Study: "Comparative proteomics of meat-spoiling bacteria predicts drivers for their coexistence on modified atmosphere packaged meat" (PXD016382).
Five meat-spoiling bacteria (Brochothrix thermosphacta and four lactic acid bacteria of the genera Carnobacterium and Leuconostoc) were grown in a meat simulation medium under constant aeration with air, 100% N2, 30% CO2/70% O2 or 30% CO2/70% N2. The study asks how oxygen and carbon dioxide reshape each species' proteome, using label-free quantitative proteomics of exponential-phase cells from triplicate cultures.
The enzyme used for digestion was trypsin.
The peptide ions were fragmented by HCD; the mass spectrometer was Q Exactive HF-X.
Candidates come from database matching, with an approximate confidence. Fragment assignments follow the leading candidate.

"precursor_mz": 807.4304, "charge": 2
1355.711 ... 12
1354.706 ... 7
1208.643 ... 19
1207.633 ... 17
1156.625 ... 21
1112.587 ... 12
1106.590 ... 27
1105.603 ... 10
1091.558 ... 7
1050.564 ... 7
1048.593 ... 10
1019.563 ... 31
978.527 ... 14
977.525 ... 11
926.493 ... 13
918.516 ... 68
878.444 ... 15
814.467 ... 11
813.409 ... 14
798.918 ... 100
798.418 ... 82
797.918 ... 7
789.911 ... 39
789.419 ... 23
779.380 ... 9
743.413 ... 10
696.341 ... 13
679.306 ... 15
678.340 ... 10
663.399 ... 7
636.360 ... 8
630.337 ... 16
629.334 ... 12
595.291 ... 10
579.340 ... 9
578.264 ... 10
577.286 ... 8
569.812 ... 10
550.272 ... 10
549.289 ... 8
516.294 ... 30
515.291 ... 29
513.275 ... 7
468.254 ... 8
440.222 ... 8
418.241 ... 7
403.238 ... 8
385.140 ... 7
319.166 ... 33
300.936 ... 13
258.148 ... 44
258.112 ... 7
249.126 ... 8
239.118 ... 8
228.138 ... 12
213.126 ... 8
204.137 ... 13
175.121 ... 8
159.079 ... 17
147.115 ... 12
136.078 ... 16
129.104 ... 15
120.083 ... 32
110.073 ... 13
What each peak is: 175.121 [y1+ +R]; 918.516 [y8+]; 1019.563 [y9+ +T]; 1156.625 [y10+ +H]; 258.112 [b2+ +QE]; 595.291 [b5+ +SLH]; 696.341 [b6+ +T]; 569.812 [y10-H2O++]; 440.222 [b4-H2O+]; 577.286 [b5-H2O+]; 578.264 [b5-NH3+]; 798.418 [parent-H2O++]; 798.918 [parent-NH3++]; 258.148 [int(VTG)]; 110.073 [H immonium]; 120.083 [F immonium]
Assignment: QESLHTPIEFVTGR (confidence 90%)
PTMs: none; Elemental formula: C71H112N20O23; Monoisotopic mass: 1612.8209 Da; Mass error: +15.7 ppm; Bond coverage: 5 of 13; Observed mass: 1612.846 Da